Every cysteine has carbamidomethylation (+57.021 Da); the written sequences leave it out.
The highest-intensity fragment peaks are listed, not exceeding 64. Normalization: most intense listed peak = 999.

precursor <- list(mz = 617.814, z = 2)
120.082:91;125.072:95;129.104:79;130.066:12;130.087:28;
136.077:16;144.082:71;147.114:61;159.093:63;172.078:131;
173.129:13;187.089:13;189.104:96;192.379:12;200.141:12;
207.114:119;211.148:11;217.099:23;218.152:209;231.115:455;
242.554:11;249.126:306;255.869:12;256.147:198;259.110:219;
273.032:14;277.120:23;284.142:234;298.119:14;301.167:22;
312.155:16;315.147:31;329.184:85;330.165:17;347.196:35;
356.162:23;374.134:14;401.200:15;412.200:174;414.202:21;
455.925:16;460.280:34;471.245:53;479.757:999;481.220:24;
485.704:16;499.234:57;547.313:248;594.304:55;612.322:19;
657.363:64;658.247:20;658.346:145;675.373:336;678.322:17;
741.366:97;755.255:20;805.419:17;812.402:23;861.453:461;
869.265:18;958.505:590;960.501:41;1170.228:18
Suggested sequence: (ac)-SFPWQSLEAK, probability 99%
Chemical formula: C58H83N13O17
Explained intensity: 77%
Measured neutral mass: 1233.613 Da
Annotation: 147.11 = y1, 218.15 = y2, 347.20 = y3, 460.28 = y4, 547.31 = y5, 675.37 = y6, 861.45 = y7, 958.51 = y8, 479.76 = y8^2+, 277.12 = b2, 129.10 = y1-H2O, 130.09 = y1-NH3, 200.14 = y2-H2O, 329.18 = y3-H2O, 330.17 = y3-NH3, 657.36 = y6-H2O, 658.35 = y6-NH3, 471.25 = y8-NH3^2+, 259.11 = b2-H2O, 356.16 = b3-H2O, 249.13 = a2, 256.15 = int PW-CO, 284.14 = int PW, 315.15 = int WQ, 412.20 = int PWQ, 499.23 = int PWQS, 612.32 = int PWQSL, 741.37 = int PWQSLE, 120.08 = imm(F), 159.09 = imm(W)

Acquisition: Sample organism: Homo sapiens. Protease used: trypsin. Fragmentation: HCD.